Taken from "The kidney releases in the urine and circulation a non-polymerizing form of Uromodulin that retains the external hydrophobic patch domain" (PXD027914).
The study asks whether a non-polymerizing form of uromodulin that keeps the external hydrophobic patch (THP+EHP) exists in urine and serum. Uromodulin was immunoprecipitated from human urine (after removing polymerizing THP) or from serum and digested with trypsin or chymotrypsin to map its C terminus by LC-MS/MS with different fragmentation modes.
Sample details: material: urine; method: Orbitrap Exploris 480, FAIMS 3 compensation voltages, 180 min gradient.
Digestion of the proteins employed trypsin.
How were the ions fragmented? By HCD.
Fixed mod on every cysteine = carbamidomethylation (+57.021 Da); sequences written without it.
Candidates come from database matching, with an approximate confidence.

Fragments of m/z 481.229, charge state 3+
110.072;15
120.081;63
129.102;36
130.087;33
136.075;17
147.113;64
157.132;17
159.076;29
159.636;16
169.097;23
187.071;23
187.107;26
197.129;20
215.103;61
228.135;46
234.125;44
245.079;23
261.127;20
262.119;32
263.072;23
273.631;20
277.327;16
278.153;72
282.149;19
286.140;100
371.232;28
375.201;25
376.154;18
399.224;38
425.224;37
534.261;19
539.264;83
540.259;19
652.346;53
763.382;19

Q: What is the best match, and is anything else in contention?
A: VDALM(+15.99)DEINFMK - 0.99

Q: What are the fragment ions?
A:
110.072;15 n/a
120.081;63 imm. F
129.102;36 y1-H2O
130.087;33 y1-NH3
136.075;17 n/a
147.113;64 y1
157.132;17 n/a
159.076;29 int. DA-CO
159.636;16 n/a
169.097;23 n/a
187.071;23 int. DA
187.107;26 a2
197.129;20 n/a
215.103;61 b2
228.135;46 int. IN
234.125;44 int. NF-CO
245.079;23 int. DE
261.127;20 y2-NH3
262.119;32 int. NF
263.072;23 int. M(+15.99)D
273.631;20 n/a
277.327;16 n/a
278.153;72 y2
282.149;19 n/a
286.140;100 b3
371.232;28 a4
375.201;25 int. INF
376.154;18 int. LM(+15.99)D
399.224;38 b4
425.224;37 y3
534.261;19 n/a
539.264;83 y4
540.259;19 n/a
652.346;53 y5
763.382;19 y6-H2O

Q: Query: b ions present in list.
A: b2, b3 and b4.

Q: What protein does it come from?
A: Keratin, type II cytoskeletal 5 (KRT5, P13647), residues 293 to 304.

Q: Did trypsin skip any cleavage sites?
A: None were missed.

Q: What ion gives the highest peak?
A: m/z 286.140 corresponds to b3, i.e. the first 3 residues (VDA), charge 1+.